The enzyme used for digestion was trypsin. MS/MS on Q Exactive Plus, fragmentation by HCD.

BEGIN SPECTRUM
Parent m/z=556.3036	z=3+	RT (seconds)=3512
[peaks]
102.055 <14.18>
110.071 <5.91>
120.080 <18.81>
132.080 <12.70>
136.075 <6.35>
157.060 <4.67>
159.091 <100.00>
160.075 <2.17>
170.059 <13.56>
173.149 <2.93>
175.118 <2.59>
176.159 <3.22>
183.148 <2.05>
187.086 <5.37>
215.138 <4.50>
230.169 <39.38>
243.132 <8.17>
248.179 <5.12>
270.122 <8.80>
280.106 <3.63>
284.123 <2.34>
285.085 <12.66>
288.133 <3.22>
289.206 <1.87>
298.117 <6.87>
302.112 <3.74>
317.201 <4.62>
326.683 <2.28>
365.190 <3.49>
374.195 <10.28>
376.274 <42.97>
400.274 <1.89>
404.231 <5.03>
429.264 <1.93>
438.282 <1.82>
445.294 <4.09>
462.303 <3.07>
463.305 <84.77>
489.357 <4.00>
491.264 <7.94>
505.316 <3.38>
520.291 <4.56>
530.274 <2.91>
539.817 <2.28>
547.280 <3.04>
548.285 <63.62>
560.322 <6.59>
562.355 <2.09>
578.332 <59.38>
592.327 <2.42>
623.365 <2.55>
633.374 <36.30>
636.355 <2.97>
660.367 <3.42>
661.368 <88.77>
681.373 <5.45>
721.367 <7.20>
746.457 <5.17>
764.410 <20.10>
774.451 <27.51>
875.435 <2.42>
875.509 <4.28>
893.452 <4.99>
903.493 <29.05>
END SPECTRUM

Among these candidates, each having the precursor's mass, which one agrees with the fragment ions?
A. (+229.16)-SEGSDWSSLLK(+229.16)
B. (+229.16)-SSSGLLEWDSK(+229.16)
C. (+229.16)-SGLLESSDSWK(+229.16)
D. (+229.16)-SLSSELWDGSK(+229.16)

Answer: B
Match counts for b and y ions: 3 for A, 12 for B, 5 for C and 3 for D.

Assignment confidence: 99%
Annotation: imm E = 102.055 | imm W = 159.091 | int LE-28 = 215.138 | tag ion = 230.169 | int LE = 243.132 | a1 = 289.206 | int WD = 302.112 | b1 = 317.201 | y4-17^2 = 374.195 | y1 = 376.274 | b2 = 404.231 | y2-18 = 445.294 | y2 = 463.305 | b3 = 491.264 | a4 = 520.291 | b4-18 = 530.274 | b4 = 548.285 | y3-18 = 560.322 | y3 = 578.332 | a5 = 633.374 | b5 = 661.368 | a6 = 746.457 | y4 = 764.410 | b6 = 774.451 | y5-18 = 875.435 | y5 = 893.452 | b7 = 903.493